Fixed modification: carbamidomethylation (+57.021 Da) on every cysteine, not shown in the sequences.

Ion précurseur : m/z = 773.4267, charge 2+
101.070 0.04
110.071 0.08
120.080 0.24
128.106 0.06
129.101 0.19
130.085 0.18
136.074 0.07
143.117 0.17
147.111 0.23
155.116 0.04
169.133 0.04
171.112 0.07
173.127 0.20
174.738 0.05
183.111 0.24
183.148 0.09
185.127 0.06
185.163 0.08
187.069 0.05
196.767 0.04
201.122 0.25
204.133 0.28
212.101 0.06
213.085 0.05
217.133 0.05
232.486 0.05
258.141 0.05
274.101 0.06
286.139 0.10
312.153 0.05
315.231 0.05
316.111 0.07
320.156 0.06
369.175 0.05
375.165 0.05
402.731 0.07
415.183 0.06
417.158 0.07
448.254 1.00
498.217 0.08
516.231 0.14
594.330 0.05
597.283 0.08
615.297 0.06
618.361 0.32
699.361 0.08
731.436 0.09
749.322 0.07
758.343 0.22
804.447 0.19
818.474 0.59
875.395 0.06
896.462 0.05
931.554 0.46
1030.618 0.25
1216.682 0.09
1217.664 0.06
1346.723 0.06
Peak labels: 120.08 = imm. F | 129.10 = y1-H2O | 130.09 = y1-NH3 | 143.12 = internal-LG-CO | 147.11 = y1 | 171.11 = internal-LG | 173.13 = a2 | 183.11 = b2-H2O | 187.07 = internal-EG | 201.12 = b2 | 204.13 = y2 | 258.14 = internal-SLG | 286.14 = internal-GEV | 312.15 = b3-H2O | 316.11 = internal-EGE | 369.18 = b4-H2O | 415.18 = internal-EGEV | 417.16 = internal-TEGE | 448.25 = y4 | 498.22 = b5-H2O | 516.23 = b5 | 597.28 = b6-H2O | 615.30 = b6 | 618.36 = y6 | 731.44 = y7 | 818.47 = y8 | 931.55 = y9 | 1030.62 = y10 | 1216.68 = y12
Peptide call: VTEGEVISLGLPFGK
Conf.: 99%
Precursor mass error: -4.0 ppm | Explained intensity: 74% | Bond coverage: 10 of 14 | Protein: Polypyrimidine tract-binding protein 1 (PTBP1, P26599) | Protein positions: 70-84 | Precursor neutral mass: 1544.839 Da | Order not shown by the fragments: V1-T2, G4-E5, G10-L11, P12-F13

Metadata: The sample under study is from Homo sapiens. Conditions of this sample: material: colorectal tissue, microdissected cells (FFPE); clinical group: adenoma. Frag. method: HCD.